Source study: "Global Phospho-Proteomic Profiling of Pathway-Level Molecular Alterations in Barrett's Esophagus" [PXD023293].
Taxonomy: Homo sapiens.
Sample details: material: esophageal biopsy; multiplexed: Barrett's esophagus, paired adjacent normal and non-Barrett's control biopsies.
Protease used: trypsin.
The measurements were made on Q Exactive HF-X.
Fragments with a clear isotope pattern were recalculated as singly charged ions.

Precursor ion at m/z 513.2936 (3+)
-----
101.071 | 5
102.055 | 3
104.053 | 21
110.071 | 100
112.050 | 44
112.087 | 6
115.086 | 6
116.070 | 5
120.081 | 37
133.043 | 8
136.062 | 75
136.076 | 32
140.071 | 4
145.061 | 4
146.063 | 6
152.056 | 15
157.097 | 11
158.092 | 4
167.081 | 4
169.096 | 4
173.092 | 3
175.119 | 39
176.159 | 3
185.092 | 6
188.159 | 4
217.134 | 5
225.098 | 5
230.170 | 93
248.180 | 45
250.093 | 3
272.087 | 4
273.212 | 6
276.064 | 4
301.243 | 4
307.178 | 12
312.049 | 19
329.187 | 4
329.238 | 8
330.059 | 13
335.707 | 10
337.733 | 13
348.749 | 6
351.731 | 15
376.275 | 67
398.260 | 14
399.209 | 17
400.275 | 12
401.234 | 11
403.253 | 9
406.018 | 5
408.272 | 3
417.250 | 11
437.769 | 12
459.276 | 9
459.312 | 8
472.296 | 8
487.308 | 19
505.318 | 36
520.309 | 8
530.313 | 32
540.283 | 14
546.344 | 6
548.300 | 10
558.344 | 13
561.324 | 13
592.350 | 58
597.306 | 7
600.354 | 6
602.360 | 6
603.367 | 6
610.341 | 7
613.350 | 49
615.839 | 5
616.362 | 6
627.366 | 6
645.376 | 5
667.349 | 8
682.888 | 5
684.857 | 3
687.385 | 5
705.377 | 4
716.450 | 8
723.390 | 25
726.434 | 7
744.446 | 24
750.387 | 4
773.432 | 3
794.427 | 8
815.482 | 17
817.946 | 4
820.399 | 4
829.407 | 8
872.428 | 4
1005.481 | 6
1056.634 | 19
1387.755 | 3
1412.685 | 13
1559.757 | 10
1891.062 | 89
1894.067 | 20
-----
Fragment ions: 376.28 = y1 +K(tmt); 505.32 = y2 +E; 592.35 = y3 +S; 723.39 = y4 +M; 794.43 = y5 +A; 459.28 = b3 +(tmt)-AGT; 530.31 = b4 +A; 744.45 = b6 +TL; 815.48 = b7 +A; 487.31 = y2-H2O; 705.38 = y4-H2O; 613.35 = b5-H2O; 726.43 = b6-H2O; 273.21 = a1; 716.45 = a6; 102.06 = imm(E); 104.05 = imm(M); 230.17 = cleaved tag
Match: (tmt)-AGTATLAMSEK(tmt)
Confidence in the match: confident, 99%
Modifications: a TMT 6/10/11-plex tag on the N-terminus and a TMT 6/10/11-plex tag on K11
Share of listed intensity explained: 32%
Bond coverage: 7 of 10
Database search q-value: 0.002
Protein: VPS35 endosomal protein-sorting factor-like (VPS35L, Q7Z3J2)
Position in protein: 147-157
Taxon: Homo sapiens
Stretches of unproven order: A1-T3, T5-L6